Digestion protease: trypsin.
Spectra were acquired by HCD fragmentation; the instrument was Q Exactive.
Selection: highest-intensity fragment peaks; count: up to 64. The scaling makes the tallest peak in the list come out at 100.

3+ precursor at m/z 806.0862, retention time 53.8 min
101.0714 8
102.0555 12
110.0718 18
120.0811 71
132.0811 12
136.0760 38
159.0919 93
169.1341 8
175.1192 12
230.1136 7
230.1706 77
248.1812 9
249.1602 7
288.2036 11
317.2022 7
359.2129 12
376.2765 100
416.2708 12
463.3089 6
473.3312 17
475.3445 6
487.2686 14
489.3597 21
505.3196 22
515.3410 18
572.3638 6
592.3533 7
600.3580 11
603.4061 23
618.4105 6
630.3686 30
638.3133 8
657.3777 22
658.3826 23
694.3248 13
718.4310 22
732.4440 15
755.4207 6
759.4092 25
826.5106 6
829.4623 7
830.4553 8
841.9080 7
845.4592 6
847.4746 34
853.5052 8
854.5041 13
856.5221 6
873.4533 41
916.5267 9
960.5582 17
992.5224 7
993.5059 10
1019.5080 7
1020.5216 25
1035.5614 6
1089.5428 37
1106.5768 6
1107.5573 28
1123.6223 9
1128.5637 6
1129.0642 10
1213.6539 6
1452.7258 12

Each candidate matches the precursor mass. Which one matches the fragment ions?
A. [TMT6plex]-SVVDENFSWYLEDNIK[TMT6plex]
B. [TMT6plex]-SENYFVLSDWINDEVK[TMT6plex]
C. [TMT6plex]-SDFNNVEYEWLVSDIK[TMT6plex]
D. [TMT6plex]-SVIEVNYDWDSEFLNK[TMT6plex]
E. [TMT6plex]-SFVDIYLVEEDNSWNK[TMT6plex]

A

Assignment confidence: 0.99
Annotation:
102.0555  imm(E)
120.0811  imm(F)
136.0760  imm(Y)
159.0919  imm(W)
230.1706  whole tag
317.2022  b1
376.2765  y1
416.2708  b2
489.3597  y2
515.3410  b3
603.4061  y3
630.3686  b4
718.4310  y4
759.4092  b5
829.4623  y5-18
830.4553  y5-17
845.4592  a6
847.4746  y5
873.4533  b6
960.5582  y6
992.5224  a7
1020.5216  b7
1089.5428  b8-18
1107.5573  b8
1123.6223  y7